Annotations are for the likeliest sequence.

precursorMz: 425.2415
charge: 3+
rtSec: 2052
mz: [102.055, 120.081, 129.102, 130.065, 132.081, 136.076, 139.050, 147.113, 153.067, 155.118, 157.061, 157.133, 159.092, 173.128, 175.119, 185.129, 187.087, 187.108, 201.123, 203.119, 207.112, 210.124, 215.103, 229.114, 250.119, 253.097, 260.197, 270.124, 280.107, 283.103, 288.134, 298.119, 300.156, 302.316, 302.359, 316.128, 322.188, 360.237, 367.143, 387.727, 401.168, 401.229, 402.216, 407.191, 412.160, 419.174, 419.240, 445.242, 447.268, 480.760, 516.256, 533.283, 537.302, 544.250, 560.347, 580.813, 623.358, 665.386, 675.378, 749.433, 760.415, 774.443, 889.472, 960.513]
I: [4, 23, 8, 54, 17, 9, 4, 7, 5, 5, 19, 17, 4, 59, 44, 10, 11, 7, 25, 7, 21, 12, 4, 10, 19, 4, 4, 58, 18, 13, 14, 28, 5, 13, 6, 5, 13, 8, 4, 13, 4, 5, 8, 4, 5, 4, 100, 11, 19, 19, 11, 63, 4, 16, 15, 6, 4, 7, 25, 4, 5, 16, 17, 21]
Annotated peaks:
  175.119 y1
  360.237 y3
  447.268 y4
  560.347 y5
  675.378 y6
  774.443 y7
  387.727 y7++
  889.472 y8
  445.242 y8++
  960.513 y9
  480.760 y9++
  537.302 y10++
  580.813 y11++
  201.123 b2
  173.128 a2
  419.240 p-H2O+++
  300.156 int IAD
  401.168 int ADVD
Leading candidate: LSIADVDLSGKR 99%
PTMs: none; Chemical formula: C54H96N16O19; Error: -0.9 ppm; Backbone bonds with an ion: 10 of 11; Protein: Phosphoglycerate kinase (QR46_0733, A0A132NYP6); Position in protein: 6-17; Residues the ladder does not order: G10-K11

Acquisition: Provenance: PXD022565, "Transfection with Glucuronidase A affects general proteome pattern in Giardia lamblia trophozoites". Taxonomy: Giardia duodenalis assemblage B. Experimental condition: strain: WBC6; material: trophozoites; genotype: wild type (untransfected); medium: modified TYI-S-33. Cleavage enzyme: trypsin. Spectra were recorded on Q Exactive HF using HCD fragmentation.